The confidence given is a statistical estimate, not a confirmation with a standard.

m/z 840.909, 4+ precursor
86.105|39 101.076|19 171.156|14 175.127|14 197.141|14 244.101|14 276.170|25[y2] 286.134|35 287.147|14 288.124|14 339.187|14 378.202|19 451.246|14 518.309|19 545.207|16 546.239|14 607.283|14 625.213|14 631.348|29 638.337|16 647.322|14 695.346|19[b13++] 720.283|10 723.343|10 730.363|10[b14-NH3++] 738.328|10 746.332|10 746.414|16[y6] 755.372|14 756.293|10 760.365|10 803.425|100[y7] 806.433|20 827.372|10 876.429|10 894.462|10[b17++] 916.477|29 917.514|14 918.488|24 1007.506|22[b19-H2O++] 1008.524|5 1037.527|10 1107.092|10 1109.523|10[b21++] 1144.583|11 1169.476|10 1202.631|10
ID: (ac)-TAIQEDSHIIAPASTPIDEEGNILGDLIETR, 0.60

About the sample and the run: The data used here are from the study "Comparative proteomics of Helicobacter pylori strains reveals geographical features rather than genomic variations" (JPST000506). The digest was prepared with trypsin.